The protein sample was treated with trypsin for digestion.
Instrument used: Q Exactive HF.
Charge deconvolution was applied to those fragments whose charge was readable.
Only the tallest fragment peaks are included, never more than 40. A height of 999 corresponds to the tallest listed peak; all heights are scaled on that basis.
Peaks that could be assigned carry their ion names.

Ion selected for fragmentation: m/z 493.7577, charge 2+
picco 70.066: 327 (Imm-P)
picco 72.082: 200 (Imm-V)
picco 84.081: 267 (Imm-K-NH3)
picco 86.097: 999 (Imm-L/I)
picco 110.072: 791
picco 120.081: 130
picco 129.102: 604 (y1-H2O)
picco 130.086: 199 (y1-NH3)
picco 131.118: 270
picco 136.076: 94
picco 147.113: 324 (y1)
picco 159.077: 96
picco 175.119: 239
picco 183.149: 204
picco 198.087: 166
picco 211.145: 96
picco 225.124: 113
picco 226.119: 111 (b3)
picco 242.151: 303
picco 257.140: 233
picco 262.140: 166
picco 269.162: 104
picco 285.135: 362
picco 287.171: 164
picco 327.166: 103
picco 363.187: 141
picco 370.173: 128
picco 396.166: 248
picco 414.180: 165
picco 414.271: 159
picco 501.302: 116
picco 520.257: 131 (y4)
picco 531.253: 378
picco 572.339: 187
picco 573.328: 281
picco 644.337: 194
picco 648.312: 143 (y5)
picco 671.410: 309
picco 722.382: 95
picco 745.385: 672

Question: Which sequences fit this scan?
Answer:
#1 AGPLQVNC(+57.02)K (confidence 98%)

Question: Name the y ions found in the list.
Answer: y1, y4 and y5.

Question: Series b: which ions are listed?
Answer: b3.

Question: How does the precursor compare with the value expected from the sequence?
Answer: Error in ppm: -0.7 (calculated m/z 493.7580).

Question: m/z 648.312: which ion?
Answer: m/z: 648.312 | Ion: y5 | Description: the last 5 residues (QVNCK), charge 1+